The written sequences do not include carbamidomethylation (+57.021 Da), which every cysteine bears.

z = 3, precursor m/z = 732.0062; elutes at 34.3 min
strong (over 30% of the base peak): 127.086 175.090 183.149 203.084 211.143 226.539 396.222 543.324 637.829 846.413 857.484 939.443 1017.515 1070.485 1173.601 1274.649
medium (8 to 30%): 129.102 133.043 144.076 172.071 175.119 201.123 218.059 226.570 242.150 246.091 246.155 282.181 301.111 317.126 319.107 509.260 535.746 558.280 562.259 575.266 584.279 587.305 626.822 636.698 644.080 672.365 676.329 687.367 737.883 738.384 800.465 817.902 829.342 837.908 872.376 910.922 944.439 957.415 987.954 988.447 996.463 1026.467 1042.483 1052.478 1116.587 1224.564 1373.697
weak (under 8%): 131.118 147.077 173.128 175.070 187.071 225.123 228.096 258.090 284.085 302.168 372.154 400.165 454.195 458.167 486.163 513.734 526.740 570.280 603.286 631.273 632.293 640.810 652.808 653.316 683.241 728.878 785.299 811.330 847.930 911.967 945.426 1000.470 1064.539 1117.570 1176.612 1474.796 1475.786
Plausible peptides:
* AMNGEGCTVTGVCGKEPTVAR: 0.99
Modified residues: only the fixed ones
Monoisotopic mass: 2192.9977 Da
Error: -0.4 ppm
Protein's organism: Fervidobacterium pennivorans
Precursor neutral mass: 2192.997 Da
Residues whose order the peaks leave open: A1-M2, P17-V19
Annotation:
133.04,imm. C(cam)
144.08,NG-CO internal
172.07,NG internal
173.13,TV-CO internal
175.09,a2
175.12,y1
187.07,GE internal
201.12,TV internal
203.08,b2
218.06,GC internal
246.09,MN internal
246.16,y2
302.17,TVT internal
317.13,b3
319.11,GCT internal
486.16,b5-NH3
509.26,y9++
543.32,y5
587.31,y11++
637.83,y12++
672.37,y6
687.37,y13++
728.88,y14-H2O++
737.88,y14++
738.38,y14++ iso1
800.47,y7
817.90,y15++
837.91,y16-NH3++
846.41,y16++
857.48,y8
910.92,y17++
939.44,y18++
987.95,y19-NH3++
988.45,y19-NH3++ iso1
996.46,y19++
1017.52,y9
1116.59,y10
1173.60,y11
1274.65,y12

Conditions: The material is from Fervidobacterium pennivorans DSM 9078. Sample conditions: strain: DSM 9078; genome: CP003260. Proteolytic enzyme: trypsin. Instrument: Orbitrap Exploris 480.